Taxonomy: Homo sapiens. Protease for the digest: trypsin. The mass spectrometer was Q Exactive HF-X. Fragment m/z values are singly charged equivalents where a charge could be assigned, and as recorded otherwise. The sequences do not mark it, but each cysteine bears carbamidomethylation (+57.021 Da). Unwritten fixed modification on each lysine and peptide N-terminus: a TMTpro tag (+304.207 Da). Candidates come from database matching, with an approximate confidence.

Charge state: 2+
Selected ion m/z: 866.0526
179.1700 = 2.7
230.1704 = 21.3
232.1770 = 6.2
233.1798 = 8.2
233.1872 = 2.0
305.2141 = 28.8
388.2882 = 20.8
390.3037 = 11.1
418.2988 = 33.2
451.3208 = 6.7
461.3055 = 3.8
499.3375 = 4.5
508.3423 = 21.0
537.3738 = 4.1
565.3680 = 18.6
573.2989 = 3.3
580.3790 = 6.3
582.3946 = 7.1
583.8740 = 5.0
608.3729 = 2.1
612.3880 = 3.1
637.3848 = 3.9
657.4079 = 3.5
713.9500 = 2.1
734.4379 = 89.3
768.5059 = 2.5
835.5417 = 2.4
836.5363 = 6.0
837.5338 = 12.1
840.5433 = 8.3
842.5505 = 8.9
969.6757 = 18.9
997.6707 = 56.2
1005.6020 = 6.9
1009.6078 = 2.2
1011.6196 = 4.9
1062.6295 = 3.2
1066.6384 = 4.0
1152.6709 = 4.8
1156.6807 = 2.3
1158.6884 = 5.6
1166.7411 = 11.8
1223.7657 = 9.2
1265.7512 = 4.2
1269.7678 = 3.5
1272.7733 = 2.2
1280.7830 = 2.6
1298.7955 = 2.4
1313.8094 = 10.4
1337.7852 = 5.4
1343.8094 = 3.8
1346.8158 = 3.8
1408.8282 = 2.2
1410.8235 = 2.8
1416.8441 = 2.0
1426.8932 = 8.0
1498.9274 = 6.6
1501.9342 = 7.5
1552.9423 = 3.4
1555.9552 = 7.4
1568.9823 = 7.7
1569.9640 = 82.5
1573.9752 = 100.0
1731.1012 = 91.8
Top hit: LFKPEGK
How sure: firm
Formula: C63[13C]21H138N12[15N]6O19 | Calculated mass: 1730.0912 Da | Explained intensity: 51% | Cleavages seen: 6 of 6 | Source protein: Myozenin-2 (MYOZ2, Q9NPC6) | Protein's organism: Homo sapiens | Measured neutral mass: 1730.091 Da | Order not shown by the fragments: none
Matched peaks: 305.21: tag ion; 390.30: a1; 418.30: b1; 451.32: y1; 508.34: y2; 537.37: a2; 565.37: b2; 583.87: y5(2+); 612.39: b5(2+); 637.38: y3; 657.41: y6(2+); 734.44: y4; 969.68: a3; 997.67: b3; 1166.74: y5; 1223.77: b5; 1280.78: b6; 1313.81: y6; 1731.10: prec